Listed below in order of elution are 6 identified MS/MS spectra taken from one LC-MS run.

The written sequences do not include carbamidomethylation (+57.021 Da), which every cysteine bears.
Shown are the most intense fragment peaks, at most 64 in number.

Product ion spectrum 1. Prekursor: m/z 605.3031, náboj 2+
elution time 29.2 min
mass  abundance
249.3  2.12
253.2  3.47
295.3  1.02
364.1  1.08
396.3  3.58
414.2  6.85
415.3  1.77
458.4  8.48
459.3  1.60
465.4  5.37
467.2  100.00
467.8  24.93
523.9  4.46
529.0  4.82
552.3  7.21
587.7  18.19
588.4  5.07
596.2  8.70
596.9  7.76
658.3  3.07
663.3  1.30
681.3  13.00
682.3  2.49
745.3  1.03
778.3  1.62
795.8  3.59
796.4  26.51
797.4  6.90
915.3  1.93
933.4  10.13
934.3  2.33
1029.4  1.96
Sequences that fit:
1. YLHDESGLNR(+6.02) - almost certain
Matched peaks: 249.3 a2, 414.2 b3, 415.3 b3 13C, 458.4 b8(2+) or y8-18(2+), 465.4 y4, 467.2 y8(2+), 523.9 y9(2+), 552.3 y5, 596.2 prec-18(2+), 658.3 b5, 663.3 y6-18, 681.3 y6, 682.3 y6 13C, 745.3 b6, 778.3 y7-18, 796.4 y7, 797.4 y7 13C, 933.4 y8, 934.3 y8 13C

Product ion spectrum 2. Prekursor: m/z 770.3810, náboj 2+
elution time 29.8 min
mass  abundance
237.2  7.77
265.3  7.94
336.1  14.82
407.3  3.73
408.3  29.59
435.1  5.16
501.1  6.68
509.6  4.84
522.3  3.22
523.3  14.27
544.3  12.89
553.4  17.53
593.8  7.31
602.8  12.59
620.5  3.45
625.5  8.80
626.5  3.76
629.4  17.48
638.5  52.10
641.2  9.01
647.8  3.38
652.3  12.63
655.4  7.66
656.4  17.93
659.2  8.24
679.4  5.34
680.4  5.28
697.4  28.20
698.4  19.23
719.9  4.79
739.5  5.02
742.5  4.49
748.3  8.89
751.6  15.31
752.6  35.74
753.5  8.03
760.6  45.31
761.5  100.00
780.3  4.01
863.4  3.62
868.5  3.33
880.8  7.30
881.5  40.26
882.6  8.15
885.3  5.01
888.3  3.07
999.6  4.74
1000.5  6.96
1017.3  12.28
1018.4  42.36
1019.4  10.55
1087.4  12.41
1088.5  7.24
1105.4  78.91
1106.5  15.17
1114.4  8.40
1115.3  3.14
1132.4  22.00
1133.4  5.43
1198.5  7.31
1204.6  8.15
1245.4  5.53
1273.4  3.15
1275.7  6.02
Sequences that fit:
1. TYAVSHTQEDLNR(+6.02) - almost certain
Matched peaks: 237.2 a2, 265.3 b2, 336.1 b3, 407.3 a4, 408.3 y3, 435.1 b4, 522.3 b5, 523.3 y4, 544.3 y9-18(2+), 553.4 y9(2+), 602.8 y10(2+), 629.4 y11-18(2+), 638.5 y11(2+), 641.2 b6-18, 652.3 y5, 659.2 b6, 719.9 y12(2+), 742.5 b7-18, 761.5 prec-18(2+), 780.3 y6, 863.4 y7-18, 881.5 y7, 882.6 y7 13C, 888.3 b8, 999.6 b9-18, 1017.3 b9, 1018.4 y8, 1019.4 y8 13C, 1087.4 y9-18, 1105.4 y9, 1106.5 y9 13C, 1114.4 b10-18, 1132.4 b10, 1133.4 b10 13C, 1204.6 y10, 1245.4 b11, 1275.7 y11

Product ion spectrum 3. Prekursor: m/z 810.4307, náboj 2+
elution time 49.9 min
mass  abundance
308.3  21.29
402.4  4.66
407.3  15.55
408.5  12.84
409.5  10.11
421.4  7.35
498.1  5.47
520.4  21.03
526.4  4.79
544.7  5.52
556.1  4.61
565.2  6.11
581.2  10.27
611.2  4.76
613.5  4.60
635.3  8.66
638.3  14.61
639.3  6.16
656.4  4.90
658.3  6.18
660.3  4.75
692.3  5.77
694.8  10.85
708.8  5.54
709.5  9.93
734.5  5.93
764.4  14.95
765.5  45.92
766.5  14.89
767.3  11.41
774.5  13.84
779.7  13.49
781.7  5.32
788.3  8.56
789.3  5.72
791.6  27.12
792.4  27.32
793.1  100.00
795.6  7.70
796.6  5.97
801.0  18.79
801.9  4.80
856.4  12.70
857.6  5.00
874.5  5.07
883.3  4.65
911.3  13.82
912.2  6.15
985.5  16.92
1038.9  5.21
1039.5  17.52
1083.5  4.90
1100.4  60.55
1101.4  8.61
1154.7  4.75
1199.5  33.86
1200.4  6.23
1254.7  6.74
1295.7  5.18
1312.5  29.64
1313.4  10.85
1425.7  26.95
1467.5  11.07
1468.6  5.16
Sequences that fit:
1. GHILVDEFQNTNVK(+6.02) - almost certain
Matched peaks: 308.3 b3, 421.4 b4, 520.4 b5, 581.2 y5, 635.3 b6, 692.3 y6-17, 709.5 y6, 764.4 b7, 856.4 y7, 911.3 b8, 912.2 b8 13C, 985.5 y8, 1039.5 b9, 1083.5 y9-17, 1100.4 y9, 1101.4 y9 13C, 1199.5 y10, 1200.4 y10 13C, 1254.7 b11, 1295.7 y11-17, 1312.5 y11, 1313.4 y11 13C, 1425.7 y12, 1467.5 b13, 1468.6 b13 13C

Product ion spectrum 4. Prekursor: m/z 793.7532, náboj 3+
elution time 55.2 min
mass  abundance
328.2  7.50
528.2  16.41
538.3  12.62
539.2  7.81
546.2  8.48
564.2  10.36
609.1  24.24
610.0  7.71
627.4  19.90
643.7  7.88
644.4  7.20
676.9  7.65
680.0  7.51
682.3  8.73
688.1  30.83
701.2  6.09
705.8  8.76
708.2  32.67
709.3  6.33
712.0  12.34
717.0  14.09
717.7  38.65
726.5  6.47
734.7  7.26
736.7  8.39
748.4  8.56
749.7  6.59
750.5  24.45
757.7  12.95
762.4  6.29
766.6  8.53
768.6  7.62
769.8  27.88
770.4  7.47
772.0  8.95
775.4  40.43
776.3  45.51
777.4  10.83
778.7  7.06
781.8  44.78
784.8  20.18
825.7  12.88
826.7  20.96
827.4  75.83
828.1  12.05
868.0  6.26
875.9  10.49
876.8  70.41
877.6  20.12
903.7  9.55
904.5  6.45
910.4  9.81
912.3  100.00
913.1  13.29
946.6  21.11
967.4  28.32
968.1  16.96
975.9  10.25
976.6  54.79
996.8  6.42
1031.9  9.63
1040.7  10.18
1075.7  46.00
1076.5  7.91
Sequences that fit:
1. EVAQQAVDADVHAVGVSTLAAGHK(+6.02) - highly likely
Matched peaks: 538.3 b5-18, 627.4 b6 or y13(2+), 676.9 y14(2+), 717.7 b14(2+), 726.5 b7, 734.7 y15(2+), 827.4 y17(2+), 868.0 y18-18(2+), 876.8 y18(2+), 903.7 y19-18(2+), 912.3 b9 or y19(2+), 946.6 y10, 976.6 y20(2+), 1040.7 y21(2+)

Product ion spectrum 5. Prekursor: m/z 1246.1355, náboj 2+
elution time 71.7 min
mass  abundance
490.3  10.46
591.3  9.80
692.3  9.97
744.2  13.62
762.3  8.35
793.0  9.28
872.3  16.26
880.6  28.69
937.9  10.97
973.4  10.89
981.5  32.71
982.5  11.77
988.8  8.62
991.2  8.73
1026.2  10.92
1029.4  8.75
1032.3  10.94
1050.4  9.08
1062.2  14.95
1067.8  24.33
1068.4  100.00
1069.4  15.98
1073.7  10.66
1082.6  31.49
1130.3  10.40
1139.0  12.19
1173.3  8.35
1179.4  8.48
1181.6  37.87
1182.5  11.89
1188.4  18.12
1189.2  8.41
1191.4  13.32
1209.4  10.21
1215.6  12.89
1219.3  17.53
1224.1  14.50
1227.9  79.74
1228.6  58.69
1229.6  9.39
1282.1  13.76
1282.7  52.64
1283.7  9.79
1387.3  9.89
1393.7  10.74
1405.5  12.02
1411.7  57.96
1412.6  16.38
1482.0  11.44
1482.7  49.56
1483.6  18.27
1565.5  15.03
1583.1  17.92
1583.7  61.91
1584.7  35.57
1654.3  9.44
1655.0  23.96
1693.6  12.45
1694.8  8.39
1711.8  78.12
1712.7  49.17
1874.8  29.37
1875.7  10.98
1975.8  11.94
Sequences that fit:
1. DVLTSTYGATAETLSTSTTTHVTK(+6.02) - almost certain
Matched peaks: 490.3 y4, 591.3 y5, 692.3 y6, 762.3 b7-18, 937.9 y18(2+), 981.5 y9, 982.5 y9 13C, 1050.4 y10-18, 1068.4 y10, 1069.4 y10 13C, 1073.7 y21-18(2+), 1082.6 y21(2+), 1139.0 y22(2+), 1181.6 y11, 1182.5 y11 13C, 1209.4 b12, 1282.7 y12, 1283.7 y12 13C, 1393.7 y13-18, 1411.7 y13, 1412.6 y13 13C, 1482.7 y14, 1483.6 y14 13C, 1583.7 y15, 1584.7 y15 13C, 1711.8 y17, 1712.7 y17 13C, 1874.8 y18, 1875.7 y18 13C, 1975.8 y19

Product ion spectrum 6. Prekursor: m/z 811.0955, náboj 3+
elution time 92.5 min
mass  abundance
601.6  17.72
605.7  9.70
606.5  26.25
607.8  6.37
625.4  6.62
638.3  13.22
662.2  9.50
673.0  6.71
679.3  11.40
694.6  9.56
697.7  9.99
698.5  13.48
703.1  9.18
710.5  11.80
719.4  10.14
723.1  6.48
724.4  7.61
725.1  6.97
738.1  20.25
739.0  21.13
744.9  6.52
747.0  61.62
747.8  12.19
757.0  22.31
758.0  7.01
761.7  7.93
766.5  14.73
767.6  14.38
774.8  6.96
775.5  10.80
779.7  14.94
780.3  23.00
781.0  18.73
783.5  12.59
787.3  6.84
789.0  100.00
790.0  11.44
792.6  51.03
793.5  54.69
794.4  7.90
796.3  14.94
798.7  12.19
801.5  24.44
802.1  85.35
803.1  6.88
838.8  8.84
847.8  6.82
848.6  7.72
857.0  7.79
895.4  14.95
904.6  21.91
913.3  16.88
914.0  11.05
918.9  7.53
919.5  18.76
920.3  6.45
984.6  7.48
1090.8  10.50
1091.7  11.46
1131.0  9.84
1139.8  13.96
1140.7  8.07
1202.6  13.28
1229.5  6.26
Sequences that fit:
1. FHDSSSPLLTSGPSVAELPWAVK(+6.02) - highly likely
Matched peaks: 606.5 y5 or b12-18(2+), 719.4 y6, 724.4 y14(2+), 757.0 b15(2+), 781.0 y15(2+), 783.5 b16-18(2+), 792.6 b16(2+), 857.0 b17(2+), 904.6 b18-18(2+), 919.5 y8, 920.3 y8 13C, 984.6 b9, 1090.8 b21(2+), 1202.6 y11, 1229.5 b12

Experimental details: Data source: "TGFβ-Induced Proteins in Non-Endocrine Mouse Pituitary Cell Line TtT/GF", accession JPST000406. Source species: Mus musculus. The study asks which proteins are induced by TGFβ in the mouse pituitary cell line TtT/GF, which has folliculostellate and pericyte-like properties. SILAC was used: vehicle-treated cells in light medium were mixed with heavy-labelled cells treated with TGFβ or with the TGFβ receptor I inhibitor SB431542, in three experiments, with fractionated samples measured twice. Conditions of this sample: strain: TtT/GF; material: cultured cells; silac mix: vehicle (light) and SB431542 TGFβ receptor I inhibitor (heavy); fraction: fraction 8. Proteolysis: trypsin. The mass spectrometer was LTQ Orbitrap. The fragment scans are low resolution (about ±0.5 m/z).